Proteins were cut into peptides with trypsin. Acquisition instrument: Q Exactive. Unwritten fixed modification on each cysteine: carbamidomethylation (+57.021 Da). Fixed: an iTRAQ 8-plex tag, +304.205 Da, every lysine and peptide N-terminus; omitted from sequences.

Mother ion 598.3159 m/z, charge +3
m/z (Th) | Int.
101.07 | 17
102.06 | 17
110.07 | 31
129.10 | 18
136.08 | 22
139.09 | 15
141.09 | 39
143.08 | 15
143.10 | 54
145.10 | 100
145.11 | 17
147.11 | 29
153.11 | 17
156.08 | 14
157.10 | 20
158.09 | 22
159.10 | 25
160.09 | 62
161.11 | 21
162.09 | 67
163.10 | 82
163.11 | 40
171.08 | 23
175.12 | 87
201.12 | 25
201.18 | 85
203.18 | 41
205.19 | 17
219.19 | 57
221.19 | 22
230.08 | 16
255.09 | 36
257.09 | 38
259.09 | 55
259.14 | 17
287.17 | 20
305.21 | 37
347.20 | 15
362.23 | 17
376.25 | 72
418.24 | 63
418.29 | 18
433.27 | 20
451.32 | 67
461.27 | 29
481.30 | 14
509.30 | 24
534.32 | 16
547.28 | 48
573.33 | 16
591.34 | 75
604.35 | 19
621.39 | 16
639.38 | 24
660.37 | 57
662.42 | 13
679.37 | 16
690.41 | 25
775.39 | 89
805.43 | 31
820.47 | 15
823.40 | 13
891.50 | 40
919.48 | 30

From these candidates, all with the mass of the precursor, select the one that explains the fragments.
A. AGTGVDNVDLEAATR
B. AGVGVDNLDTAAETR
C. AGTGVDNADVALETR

A = AGTGVDNVDLEAATR.

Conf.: 99%
Identified fragments: 775.39 y7 | 175.12 y1 | 591.34 b4 | 376.25 b1 | 418.24 y4 | 660.37 y6 | 547.28 y5 | 805.43 b6 | 919.48 b7 | 690.41 b5 | 158.09 y1-NH3 | 433.27 b2 | 102.06 Imm-E | 259.14 y2-NH3 | 534.32 b3 | 573.33 b4-H2O | 347.20 y3 | 662.42 a5